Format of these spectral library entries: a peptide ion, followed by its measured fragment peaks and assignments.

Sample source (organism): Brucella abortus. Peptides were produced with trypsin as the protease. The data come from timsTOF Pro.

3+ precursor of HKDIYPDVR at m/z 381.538
(197.0929 8)
(213.0876 9) <internal-PD>
(233.6412 17)
(235.1486 10)
(238.0789 9)
(238.0984 5)
(239.1503 5)
(247.1305 5)
(248.1499 13) <b2-18>
(250.1188 28)
(257.1427 6)
(257.1581 9) <y2-17>
(266.1607 10) <b2>
(270.5661 7)
(272.6304 7)
(274.1867 95) <y2>
(275.1647 5)
(283.6586 6)
(284.1709 6)
(295.1367 5)
(297.1942 5)
(306.1686 6)
(310.1744 5)
(315.1719 23)
(315.2007 5)
(319.1858 6)
(337.1505 5)
(339.2005 6)
(357.2175 8)
(362.1722 21)
(371.1246 5)
(372.1921 12) <y3-17>
(373.1866 6)
(373.2006 17) <y6-17^2>
(379.2050 9)
(387.2684 17)
(389.2144 42) <y3>
(389.2289 5)
(408.1645 5)
(414.8976 6)
(427.2288 5)
(436.2607 6)
(441.2428 5)
(445.1699 5)
(447.2606 5)
(466.2768 17) <a4>
(469.2406 17) <y4-17>
(486.2676 100) <y4>
(491.3018 5)
(492.2809 23)
(494.2660 7) <b4>
(499.2334 6)
(500.2395 14)
(523.2291 5)
(527.2321 5)
(546.2610 5)
(562.2676 7)
(569.2712 5)
(584.3199 24)
(597.3717 6)
(598.3747 10)
(611.3319 5)
(703.2891 5)
(763.4412 6)
Est. probability: 99%